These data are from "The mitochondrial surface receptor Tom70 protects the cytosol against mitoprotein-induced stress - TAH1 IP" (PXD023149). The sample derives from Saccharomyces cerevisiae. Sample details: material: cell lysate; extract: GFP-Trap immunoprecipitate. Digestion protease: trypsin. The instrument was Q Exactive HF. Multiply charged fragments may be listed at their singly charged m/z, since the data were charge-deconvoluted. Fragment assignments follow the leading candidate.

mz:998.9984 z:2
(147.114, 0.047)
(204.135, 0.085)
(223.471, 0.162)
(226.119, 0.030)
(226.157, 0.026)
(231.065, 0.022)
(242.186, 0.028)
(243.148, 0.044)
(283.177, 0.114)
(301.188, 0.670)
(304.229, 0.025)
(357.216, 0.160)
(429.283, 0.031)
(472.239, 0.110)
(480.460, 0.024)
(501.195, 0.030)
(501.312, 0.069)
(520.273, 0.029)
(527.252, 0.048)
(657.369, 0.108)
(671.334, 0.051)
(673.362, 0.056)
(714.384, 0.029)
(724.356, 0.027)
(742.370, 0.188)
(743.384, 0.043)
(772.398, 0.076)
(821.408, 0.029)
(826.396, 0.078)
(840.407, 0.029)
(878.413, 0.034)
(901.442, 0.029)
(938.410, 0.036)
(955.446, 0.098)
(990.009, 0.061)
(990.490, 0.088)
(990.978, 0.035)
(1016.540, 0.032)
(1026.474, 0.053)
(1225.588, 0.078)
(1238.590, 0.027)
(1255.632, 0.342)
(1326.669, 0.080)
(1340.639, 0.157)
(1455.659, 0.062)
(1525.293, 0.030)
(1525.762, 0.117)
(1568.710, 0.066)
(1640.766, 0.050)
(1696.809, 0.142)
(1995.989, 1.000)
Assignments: 147.114 -> y1; 204.135 -> y2; 301.188 -> y3; 429.283 -> y4; 657.369 -> y6; 772.398 -> y7; 901.442 -> y8; 1255.632 -> y11; 1326.669 -> y12; 1525.762 -> y14; 1640.766 -> y15; 878.413 -> y16^2+; 242.186 -> b2; 357.216 -> b3; 472.239 -> b4; 671.334 -> b6; 742.370 -> b7; 1340.639 -> b12; 1568.710 -> b14; 1696.809 -> b15; 283.177 -> y3-18; 1238.590 -> y11-17; 724.356 -> b7-18; 821.408 -> b8-18; 840.407 -> b15-17^2+; 714.384 -> a7; 990.009 -> p-18^2+; 990.490 -> p-17^2+; 226.157 -> internal-PK; 243.148 -> internal-NK
Leading candidate: KLN(+0.98)DAQAPKEEDNNKPGK [near certain]
Calculated monoisotopic mass: 1995.9861 Da; Mass error: -2.0 ppm; Share of listed intensity explained: 60%; Cleavages seen: 12 of 17; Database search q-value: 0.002; From protein: Immunoglobulin G-binding protein A (spa, P38507); Species: Staphylococcus aureus